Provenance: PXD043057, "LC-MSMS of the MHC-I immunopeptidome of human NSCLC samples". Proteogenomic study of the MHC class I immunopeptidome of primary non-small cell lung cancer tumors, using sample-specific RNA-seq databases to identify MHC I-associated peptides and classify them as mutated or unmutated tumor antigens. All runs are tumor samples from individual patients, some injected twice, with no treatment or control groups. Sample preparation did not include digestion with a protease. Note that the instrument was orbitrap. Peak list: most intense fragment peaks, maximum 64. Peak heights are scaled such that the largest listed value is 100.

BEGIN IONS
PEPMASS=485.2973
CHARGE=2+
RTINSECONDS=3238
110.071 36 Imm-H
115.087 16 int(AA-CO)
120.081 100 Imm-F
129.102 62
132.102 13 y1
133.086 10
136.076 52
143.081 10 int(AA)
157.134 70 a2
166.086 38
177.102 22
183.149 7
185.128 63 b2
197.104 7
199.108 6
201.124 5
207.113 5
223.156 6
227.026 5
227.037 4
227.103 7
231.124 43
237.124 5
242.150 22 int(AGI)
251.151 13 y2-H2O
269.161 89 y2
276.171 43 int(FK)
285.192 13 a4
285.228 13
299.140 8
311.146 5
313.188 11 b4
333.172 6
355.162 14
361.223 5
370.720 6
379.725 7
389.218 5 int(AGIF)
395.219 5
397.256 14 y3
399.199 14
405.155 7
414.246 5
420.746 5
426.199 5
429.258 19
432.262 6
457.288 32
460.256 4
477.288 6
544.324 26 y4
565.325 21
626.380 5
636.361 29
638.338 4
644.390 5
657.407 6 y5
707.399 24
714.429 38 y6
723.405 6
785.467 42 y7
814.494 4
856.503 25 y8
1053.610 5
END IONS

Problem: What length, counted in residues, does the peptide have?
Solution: 9 residues in total.

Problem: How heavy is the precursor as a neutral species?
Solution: In daltons, 968.580, from (m/z − 1.00728) × 2.

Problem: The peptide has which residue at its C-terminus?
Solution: Leucine or isoleucine, written L/I.

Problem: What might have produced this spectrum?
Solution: IAAGIFKHL
Probability: 0.99

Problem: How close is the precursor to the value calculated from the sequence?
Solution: theoretical_mz=485.2976; error=-0.7 ppm.